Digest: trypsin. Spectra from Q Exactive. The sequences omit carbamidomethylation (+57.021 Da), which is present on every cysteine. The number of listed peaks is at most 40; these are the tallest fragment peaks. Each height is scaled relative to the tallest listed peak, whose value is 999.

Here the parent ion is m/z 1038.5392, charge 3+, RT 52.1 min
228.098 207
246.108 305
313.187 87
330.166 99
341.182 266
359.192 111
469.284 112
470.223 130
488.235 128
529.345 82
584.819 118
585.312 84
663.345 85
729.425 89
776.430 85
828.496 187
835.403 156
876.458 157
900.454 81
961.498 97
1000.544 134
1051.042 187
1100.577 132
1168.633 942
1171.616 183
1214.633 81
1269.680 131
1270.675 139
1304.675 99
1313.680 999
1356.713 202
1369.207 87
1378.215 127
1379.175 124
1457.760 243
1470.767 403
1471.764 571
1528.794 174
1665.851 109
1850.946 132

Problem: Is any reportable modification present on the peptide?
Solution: No, there is none to report.

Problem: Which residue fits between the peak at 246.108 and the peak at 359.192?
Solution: Measured gap 113.084 versus residue mass 113.084: a match to leucine or isoleucine (L/I).

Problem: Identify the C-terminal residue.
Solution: Arginine (R).

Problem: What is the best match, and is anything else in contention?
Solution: SASLEPTDIVHINAHATSTPAGDVAEAVALR, 90%

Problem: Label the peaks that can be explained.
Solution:
mz,ion
529.345,y5+
729.425,y7+
828.496,y8+
1000.544,y10+
1168.633,y12+
584.819,y12++
1269.680,y13+
1356.713,y14+
1457.760,y15+
1528.794,y16+
1665.851,y17+
1850.946,y19+
1051.042,y21++
1100.577,y22++
1214.633,y24++
1313.680,y26++
1378.215,y27++
246.108,b3+
359.192,b4+
488.235,b5+
1304.675,y26-H2O++
1369.207,y27-H2O++
228.098,b3-H2O+
341.182,b4-H2O+
470.223,b5-H2O+
330.166,int SLE
663.345,int PTDIVH
1270.675,y13+ 13C

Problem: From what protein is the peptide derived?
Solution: Beta-ketoacyl-ACP synthase II (fab, Q0RE11), residues 287 to 317.

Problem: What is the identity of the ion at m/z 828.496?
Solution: At m/z 828.496 the ion is y8+, which denotes the last 8 residues (VAEAVALR), charge 1+.

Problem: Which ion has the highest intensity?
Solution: For m/z 1313.680, the assignment is y26++: the last 26 residues (PTDIVHINAHATSTPAGDVAEAVALR), charge 2+.

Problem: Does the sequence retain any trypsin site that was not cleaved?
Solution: It has none.